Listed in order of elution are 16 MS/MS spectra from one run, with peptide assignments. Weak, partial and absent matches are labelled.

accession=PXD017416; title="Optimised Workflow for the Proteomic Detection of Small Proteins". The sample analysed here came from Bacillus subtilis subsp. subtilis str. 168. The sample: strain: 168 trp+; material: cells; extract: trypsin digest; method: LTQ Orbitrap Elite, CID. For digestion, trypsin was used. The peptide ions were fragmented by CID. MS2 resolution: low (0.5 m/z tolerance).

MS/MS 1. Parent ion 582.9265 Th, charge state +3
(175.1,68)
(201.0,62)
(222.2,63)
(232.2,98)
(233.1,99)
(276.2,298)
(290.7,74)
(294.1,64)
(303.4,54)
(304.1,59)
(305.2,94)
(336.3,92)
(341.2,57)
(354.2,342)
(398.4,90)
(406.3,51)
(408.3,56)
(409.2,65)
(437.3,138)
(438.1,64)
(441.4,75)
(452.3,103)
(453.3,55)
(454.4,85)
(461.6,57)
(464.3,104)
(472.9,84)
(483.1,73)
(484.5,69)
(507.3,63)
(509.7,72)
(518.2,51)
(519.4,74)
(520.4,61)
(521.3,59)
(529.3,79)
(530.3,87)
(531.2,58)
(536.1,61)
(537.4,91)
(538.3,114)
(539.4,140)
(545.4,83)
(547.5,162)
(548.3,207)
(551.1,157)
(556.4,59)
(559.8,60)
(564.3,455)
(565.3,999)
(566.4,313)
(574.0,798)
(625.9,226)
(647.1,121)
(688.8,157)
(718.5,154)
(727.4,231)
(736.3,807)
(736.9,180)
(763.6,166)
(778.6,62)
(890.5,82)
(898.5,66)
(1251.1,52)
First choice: no peptide assigned

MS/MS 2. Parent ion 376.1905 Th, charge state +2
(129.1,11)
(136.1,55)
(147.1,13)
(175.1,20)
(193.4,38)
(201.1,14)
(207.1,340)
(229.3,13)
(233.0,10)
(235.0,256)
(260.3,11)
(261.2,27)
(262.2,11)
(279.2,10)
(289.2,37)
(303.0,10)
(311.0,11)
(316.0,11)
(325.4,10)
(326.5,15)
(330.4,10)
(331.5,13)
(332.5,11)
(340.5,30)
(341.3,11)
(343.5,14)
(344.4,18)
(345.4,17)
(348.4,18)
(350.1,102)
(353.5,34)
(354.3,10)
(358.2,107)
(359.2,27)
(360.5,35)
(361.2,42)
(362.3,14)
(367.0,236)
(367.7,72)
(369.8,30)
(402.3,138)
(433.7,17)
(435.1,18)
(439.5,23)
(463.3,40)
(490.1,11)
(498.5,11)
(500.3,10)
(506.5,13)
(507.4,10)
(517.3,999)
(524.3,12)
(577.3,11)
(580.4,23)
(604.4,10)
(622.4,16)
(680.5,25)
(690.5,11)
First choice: FSAEAAR [45%]
Assigned peaks:
- 517.3: y5
- 207.1: a2
- 235.0: b2
- 367.0: precursor-H2O++
- 175.1: y1

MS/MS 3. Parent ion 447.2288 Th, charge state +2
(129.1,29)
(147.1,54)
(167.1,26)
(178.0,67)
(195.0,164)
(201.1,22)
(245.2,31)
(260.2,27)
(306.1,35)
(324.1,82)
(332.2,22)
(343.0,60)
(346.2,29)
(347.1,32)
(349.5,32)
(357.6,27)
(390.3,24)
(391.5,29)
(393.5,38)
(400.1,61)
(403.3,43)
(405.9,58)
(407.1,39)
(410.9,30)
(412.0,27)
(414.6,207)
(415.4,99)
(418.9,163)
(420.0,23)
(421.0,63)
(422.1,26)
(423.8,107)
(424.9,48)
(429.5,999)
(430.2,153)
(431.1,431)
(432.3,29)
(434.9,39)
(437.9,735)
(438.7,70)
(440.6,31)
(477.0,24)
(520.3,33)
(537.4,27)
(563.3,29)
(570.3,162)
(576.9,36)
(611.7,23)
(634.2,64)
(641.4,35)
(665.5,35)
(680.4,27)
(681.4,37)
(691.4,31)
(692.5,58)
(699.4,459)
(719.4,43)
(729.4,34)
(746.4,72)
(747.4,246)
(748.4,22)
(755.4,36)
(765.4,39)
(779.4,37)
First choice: GHEYFLK [95%]
Assigned peaks:
- 437.9: precursor-H2O++
- 699.4: y5
- 747.4: b6
- 195.0: b2
- 418.9: y6++
- 570.3: y4
- 324.1: b3
- 634.2: b5
- 147.1: y1
- 306.1: b3-H2O
- 729.4: b6-H2O
- 129.1: y1-H2O
- 260.2: y2
- 167.1: a2
- 748.4: b6 isotope

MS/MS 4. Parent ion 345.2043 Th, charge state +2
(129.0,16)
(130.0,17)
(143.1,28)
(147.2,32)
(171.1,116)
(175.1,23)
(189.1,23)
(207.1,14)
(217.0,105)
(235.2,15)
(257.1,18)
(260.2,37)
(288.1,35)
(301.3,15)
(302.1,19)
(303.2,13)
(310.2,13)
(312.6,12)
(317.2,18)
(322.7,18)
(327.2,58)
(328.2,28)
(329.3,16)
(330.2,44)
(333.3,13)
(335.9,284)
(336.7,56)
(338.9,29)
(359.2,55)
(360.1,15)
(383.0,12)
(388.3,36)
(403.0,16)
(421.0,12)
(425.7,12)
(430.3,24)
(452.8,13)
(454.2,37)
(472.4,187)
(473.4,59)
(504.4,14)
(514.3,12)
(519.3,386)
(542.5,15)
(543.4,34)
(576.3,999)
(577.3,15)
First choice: LGMGLAK [35%]; LMGGLAK [5%]
The order of two neighbouring residues is in doubt.
Assigned peaks (top candidate):
- 576.3: y6
- 519.3: y5
- 335.9: precursor-H2O++
- 472.4: b5
- 171.1: b2
- 473.4: b5 isotope
- 359.2: b4
- 454.2: b5-H2O
- 260.2: y5++
- 388.3: y4
- 543.4: b6
- 147.2: y1
- 143.1: a2
- 360.1: b4 isotope
- 577.3: y6 isotope

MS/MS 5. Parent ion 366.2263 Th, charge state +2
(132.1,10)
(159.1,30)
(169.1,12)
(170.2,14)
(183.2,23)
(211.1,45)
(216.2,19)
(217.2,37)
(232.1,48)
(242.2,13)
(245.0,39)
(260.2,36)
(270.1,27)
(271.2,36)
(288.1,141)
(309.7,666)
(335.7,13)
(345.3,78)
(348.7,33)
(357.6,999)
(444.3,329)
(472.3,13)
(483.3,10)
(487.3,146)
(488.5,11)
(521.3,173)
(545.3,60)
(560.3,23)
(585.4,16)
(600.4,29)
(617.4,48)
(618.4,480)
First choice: IPGGFIK [60%]
Assigned peaks:
- 357.6: precursor-H2O++
- 309.7: y6++
- 618.4: y6
- 444.3: a5
- 521.3: y5
- 211.1: b2
- 260.2: y2
- 600.4: y6-H2O
- 183.2: a2
- 585.4: b6
- 472.3: b5

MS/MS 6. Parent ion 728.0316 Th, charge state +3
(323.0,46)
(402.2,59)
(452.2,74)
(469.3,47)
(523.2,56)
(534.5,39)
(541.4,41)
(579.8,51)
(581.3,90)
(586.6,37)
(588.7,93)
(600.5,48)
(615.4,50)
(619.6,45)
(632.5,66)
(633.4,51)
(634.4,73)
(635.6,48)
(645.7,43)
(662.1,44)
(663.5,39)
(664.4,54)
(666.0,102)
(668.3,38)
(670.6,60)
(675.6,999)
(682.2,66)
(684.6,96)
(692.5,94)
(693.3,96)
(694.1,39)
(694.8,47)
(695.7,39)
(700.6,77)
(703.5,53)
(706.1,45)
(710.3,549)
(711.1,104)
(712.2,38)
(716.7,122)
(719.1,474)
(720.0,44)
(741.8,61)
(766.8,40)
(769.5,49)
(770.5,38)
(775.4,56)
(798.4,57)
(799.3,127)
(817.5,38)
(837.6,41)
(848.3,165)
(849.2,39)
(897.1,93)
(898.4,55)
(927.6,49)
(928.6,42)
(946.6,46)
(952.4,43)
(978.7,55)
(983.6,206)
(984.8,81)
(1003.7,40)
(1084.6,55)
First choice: unassigned

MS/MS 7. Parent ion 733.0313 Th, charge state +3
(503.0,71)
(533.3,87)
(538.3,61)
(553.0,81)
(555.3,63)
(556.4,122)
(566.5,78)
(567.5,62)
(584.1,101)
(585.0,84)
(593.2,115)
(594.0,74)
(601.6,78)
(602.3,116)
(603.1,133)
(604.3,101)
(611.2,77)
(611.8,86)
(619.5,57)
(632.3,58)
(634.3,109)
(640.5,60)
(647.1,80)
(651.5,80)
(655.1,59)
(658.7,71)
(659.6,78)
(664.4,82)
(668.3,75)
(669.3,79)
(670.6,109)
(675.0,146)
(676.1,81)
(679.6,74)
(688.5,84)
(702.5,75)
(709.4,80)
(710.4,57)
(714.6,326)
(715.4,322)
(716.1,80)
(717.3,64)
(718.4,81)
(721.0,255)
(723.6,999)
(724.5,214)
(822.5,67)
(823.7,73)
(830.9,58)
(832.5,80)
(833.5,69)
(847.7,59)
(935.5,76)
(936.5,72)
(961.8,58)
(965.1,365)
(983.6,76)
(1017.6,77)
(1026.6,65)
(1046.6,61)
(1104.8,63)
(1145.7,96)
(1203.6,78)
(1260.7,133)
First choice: LEHTINNLGASGENLTAAESR [55%]
Assigned peaks:
- 634.3: y6
- 533.3: y5
- 688.5: y14++
- 935.5: b8
- 822.5: b7

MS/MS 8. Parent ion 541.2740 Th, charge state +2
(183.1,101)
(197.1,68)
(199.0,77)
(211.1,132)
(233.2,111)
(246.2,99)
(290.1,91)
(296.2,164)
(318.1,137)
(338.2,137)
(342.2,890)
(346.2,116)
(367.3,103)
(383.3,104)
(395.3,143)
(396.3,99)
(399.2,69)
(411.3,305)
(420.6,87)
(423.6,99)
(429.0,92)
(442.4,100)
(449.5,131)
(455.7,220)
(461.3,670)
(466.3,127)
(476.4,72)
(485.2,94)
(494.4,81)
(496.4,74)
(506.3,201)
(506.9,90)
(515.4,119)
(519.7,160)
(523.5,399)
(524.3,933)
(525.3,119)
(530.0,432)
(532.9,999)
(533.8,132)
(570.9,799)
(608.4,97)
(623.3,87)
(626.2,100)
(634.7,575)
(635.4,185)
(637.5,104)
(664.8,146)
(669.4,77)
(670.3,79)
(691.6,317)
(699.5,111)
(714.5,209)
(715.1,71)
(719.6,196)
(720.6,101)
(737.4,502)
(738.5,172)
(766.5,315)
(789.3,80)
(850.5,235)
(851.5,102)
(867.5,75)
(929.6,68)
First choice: unidentified

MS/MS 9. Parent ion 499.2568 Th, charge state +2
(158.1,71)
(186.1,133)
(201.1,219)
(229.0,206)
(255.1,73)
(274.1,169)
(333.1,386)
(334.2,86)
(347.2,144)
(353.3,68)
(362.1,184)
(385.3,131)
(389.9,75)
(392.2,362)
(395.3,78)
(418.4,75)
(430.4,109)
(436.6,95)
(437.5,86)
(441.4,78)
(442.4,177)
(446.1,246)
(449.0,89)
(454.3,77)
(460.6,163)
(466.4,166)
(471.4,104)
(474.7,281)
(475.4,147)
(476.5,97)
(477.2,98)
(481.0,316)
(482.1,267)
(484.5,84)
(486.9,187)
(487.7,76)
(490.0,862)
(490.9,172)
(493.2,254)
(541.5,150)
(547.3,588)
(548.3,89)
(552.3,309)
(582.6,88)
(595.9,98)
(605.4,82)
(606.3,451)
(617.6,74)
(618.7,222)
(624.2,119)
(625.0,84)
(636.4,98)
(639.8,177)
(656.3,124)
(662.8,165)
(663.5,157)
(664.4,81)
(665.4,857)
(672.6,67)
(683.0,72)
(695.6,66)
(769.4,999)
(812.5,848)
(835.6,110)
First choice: NAFIDYVR [80%]
Assigned peaks:
- 490.0: precursor-H2O++
- 665.4: y5
- 812.5: y6
- 333.1: b3
- 552.3: y4
- 442.4: y7++
- 274.1: y2
- 186.1: b2

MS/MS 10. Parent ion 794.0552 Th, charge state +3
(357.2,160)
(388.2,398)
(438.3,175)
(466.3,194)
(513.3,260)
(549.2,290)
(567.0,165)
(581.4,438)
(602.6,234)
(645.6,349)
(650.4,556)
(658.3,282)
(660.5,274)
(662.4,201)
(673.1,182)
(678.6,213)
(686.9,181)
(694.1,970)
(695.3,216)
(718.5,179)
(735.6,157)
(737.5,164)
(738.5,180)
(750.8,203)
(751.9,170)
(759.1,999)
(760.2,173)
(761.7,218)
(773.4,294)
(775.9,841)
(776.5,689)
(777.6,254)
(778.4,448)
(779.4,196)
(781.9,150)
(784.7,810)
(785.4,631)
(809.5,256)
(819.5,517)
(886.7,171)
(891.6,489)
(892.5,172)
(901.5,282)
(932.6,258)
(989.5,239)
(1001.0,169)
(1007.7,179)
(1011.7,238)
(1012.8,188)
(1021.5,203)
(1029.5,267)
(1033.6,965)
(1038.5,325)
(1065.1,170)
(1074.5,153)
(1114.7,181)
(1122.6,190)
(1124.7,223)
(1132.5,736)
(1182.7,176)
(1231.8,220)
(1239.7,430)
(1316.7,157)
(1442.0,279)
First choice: unknown

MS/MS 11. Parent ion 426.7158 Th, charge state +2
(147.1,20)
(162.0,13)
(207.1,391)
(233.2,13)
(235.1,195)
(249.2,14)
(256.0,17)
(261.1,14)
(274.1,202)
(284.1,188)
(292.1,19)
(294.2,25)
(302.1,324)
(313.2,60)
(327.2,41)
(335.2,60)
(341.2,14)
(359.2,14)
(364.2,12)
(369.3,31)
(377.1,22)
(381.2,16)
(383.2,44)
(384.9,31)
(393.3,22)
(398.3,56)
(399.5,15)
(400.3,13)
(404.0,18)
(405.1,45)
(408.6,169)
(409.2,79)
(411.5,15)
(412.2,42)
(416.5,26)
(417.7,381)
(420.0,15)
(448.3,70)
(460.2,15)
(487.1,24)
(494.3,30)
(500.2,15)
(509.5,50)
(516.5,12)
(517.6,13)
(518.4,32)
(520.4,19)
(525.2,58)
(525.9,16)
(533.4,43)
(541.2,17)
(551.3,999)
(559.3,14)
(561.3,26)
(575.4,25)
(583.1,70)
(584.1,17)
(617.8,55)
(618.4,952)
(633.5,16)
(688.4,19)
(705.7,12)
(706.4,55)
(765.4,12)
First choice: DWGTVFK [95%]
Assigned peaks:
- 551.3: y5
- 417.7: precursor-H2O++
- 302.1: b2
- 274.1: a2
- 284.1: b2-H2O
- 706.4: b6
- 533.4: y5-H2O
- 369.3: y6++
- 494.3: y4
- 294.2: y2
- 393.3: y3
- 147.1: y1

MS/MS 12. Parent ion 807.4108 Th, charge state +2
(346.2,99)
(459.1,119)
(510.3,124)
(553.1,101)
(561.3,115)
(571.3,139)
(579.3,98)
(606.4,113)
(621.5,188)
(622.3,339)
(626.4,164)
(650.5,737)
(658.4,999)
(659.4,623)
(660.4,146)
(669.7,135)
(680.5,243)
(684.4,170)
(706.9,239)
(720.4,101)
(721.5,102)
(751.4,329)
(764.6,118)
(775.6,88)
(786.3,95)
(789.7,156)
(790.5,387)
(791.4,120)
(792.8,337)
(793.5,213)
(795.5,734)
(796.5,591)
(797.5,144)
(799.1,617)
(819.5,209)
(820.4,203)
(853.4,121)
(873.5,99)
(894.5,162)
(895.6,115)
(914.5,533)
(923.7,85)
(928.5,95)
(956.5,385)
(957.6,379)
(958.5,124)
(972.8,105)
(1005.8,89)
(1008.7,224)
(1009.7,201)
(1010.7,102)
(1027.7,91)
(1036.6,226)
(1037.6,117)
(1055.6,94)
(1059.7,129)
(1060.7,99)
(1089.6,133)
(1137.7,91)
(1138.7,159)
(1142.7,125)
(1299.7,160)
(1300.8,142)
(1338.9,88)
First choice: not identified

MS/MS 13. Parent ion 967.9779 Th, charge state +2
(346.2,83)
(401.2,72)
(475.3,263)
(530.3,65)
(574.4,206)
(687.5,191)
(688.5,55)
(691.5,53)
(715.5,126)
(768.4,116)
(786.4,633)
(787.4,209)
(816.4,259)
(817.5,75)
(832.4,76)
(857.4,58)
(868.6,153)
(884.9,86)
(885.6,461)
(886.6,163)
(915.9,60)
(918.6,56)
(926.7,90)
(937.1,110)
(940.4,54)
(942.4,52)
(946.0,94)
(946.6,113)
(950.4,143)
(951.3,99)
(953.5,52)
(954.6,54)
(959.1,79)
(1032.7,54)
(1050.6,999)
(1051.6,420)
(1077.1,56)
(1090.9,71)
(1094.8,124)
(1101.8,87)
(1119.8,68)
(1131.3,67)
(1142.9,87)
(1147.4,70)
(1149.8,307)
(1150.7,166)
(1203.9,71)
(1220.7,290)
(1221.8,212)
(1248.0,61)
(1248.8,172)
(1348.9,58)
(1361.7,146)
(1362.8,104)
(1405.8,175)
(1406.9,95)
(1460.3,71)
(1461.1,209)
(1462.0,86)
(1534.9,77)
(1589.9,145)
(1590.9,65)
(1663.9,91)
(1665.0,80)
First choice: unidentified

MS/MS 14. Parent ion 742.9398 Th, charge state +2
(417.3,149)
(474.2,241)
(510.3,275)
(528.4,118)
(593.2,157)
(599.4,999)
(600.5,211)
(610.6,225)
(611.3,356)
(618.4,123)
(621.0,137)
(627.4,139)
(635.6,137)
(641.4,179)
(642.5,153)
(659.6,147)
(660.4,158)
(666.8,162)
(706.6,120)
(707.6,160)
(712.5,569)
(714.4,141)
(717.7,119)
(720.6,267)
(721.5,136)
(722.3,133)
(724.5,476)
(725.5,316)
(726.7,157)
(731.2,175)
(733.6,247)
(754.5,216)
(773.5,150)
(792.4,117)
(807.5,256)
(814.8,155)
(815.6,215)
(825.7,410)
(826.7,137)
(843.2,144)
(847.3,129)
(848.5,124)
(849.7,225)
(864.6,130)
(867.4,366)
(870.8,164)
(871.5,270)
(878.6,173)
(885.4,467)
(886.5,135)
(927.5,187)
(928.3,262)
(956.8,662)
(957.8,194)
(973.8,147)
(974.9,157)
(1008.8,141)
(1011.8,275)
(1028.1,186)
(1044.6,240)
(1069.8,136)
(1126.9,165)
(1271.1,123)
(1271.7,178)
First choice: not identified

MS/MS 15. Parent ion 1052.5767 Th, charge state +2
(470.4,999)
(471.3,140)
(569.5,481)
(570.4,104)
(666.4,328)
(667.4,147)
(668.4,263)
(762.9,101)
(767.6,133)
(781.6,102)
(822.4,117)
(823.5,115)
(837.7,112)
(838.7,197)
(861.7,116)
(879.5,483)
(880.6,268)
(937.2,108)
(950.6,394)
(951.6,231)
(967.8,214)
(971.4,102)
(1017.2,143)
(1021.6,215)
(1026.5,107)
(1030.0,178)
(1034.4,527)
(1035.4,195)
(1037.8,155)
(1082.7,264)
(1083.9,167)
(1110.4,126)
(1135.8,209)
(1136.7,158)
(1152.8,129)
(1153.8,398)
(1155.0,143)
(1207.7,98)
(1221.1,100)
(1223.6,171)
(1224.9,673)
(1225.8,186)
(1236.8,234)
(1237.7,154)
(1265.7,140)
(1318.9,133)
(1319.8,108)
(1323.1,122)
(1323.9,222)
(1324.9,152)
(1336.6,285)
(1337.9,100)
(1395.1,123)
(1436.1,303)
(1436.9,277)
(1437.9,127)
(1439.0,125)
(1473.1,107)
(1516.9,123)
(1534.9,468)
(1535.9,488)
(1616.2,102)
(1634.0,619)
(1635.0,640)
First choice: unidentified

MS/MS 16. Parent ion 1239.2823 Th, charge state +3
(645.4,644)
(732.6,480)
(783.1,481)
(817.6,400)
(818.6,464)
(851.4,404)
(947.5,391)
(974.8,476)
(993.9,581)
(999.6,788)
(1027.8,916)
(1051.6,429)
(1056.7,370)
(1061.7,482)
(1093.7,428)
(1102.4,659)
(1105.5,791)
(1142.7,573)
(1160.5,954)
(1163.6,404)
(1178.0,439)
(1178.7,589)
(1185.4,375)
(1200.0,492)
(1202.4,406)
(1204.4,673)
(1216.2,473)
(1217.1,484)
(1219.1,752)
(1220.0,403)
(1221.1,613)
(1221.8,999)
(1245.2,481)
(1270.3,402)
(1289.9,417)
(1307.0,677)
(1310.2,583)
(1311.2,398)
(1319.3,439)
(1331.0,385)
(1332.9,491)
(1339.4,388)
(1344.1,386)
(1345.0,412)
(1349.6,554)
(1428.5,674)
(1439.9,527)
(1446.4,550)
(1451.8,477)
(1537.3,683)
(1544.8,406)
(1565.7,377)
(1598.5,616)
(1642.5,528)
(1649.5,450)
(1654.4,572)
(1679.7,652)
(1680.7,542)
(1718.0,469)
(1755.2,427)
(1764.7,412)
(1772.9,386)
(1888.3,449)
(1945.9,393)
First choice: not identified